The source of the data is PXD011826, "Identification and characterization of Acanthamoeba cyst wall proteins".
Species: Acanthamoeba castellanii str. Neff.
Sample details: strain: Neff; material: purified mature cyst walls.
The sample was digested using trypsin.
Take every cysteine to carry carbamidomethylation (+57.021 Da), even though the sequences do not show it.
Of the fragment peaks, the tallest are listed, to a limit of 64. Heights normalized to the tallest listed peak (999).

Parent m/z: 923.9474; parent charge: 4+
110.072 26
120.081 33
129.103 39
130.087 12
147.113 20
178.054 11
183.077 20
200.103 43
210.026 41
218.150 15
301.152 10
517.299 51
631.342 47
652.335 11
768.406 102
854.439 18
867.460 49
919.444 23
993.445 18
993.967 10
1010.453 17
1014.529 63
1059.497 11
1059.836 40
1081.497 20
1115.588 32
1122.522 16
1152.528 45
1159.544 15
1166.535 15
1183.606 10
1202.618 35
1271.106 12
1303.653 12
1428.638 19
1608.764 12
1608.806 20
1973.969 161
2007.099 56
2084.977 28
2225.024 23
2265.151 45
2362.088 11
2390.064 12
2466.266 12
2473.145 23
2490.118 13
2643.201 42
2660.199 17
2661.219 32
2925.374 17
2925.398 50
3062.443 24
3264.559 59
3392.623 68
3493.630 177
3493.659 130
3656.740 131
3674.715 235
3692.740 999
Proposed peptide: AQTGASHDLEAAFEYKHEVGTFTSTFVHNPTTAK
Probability: 99%
Also possible: none in contention
Elemental formula: C164H242N44O54; Mass error: +1.7 ppm; Matched intensity: 43%; Bond coverage: 21 of 33; Order taken from the database: A1-Q2, G4-A5, H7-E10, F13-E14, Y15-K16, H17-E18, G20-F22, P30-T32
Assignments:
147.113: y1
218.150: y2
517.299: y5
631.342: y6
768.406: y7
867.460: y8
1014.529: y9
1115.588: y10
1202.618: y11
1303.653: y12
652.335: y12^2
1608.806: y15
854.439: y16^2
1973.969: y18
2265.151: y20
1059.836: y28^3
3264.559: y29
3392.623: y31
3493.659: y32
200.103: b2
301.152: b3
1010.453: b10
1081.497: b11
1152.528: b12
1428.638: b14
993.445: b18^2
2084.977: b19
2925.374: b27
3062.443: b28
1059.497: b29^3
129.103: y1-H2O
130.087: y1-NH3
183.077: b2-NH3
2225.024: b21-H2O
2473.145: b23-H2O
2661.219: b25-H2O
919.444: precursor-H2O^4
110.072: immonium H
120.081: immonium F